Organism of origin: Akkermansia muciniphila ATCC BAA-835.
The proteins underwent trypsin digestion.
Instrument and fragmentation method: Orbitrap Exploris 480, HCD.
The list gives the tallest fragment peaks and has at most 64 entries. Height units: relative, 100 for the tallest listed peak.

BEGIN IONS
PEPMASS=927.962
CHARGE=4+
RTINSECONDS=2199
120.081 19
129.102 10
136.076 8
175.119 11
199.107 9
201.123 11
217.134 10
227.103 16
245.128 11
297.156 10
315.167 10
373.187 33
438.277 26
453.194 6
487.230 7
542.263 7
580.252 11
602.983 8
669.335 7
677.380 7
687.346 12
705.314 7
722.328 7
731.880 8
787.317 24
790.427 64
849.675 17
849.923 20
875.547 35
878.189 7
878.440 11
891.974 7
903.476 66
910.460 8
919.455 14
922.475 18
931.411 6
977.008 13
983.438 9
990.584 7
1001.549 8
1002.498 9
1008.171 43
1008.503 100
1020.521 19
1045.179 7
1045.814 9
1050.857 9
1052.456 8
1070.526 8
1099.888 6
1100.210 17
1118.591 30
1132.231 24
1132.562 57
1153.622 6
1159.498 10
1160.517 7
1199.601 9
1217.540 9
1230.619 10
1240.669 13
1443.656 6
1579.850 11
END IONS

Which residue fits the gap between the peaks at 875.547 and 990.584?
The residue matching the gap of 115.037 is aspartate (D), residue mass 115.027.

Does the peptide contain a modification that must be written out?
Modifications to report: none.

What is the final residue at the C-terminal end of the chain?
Arginine, written R.

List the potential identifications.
{"LSNPFQPSERSDDPVSFPEPELSYDPLKFSKR": 0.99}

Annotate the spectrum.
y1 (175.119); y7 (875.547); y7^2 (438.277); y8 (990.584); y10 (1240.669); y11^2 (677.380); y13 (1579.850); y13^2 (790.427); y15^2 (903.476); y16^2 (977.008); y17^2 (1020.521); y19^2 (1118.591); y26^3 (1008.171); y27^3 (1050.857); y29^3 (1132.231); b2 (201.123); b3 (315.167); b6 (687.346); b3-H2O (297.156); b5-NH3 (542.263); b6-H2O (669.335); b9-NH3 (983.438); internal PE-CO (199.107); internal PF-CO (217.134); internal PE (227.103); internal PF (245.128); internal PFQ (373.187); internal NPFQ (487.230); internal PELSYD (705.314); imm. F (120.081); imm. Y (136.076); y26^3 iso1 (1008.503); y29^3 iso1 (1132.562)

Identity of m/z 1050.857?
Assignment for m/z 1050.857: y27^3, i.e. the last 27 residues (QPSERSDDPVSFPEPELSYDPLKFSKR), charge 3+.

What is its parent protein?
4-hydroxy-3-methylbut-2-en-1-yl diphosphate synthase (flavodoxin) (ispG, B2UKT9), residues 290 to 321.

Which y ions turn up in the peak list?
y1, y7, y8, y10, y11, y13, y15, y16, y17, y19, y26, y27 and y29.

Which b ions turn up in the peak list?
b2, b3 and b6.